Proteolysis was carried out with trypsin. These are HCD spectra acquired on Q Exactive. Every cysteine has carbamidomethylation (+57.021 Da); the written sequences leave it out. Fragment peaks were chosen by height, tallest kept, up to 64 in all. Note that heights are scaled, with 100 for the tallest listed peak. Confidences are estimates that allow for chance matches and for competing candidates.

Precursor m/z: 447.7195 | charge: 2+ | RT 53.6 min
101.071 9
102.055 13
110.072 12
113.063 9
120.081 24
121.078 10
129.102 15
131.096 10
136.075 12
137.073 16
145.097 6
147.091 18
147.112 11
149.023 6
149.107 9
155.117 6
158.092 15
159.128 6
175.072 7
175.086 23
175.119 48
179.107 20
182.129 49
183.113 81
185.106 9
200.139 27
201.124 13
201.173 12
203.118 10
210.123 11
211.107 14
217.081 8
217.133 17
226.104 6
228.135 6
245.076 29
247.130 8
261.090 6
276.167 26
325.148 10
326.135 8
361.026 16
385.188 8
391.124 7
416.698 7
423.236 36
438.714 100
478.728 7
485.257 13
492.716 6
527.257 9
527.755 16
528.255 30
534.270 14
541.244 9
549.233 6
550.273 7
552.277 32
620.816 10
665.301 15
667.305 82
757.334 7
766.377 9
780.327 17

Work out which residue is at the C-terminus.
Arginine (R)

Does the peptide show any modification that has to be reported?
None to report.

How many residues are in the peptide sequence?
Length: 7 residues.

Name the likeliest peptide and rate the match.
QVDEFTR
How sure: 99%

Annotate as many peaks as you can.
175.12 -> y1 | 276.17 -> y2 | 423.24 -> y3 | 552.28 -> y4 | 667.31 -> y5 | 766.38 -> y6 | 228.14 -> b2 | 158.09 -> y1-NH3 | 534.27 -> y4-H2O | 210.12 -> b2-H2O | 211.11 -> b2-NH3 | 325.15 -> b3-H2O | 326.14 -> b3-NH3 | 101.07 -> a1 | 200.14 -> a2 | 438.71 -> precursor-H2O^2+ | 217.08 -> DE-CO internal | 245.08 -> DE internal | 102.06 -> imm E | 120.08 -> imm F

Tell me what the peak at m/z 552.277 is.
The identity of the m/z 552.277 peak is y4: the last 4 residues (EFTR), charge 1+.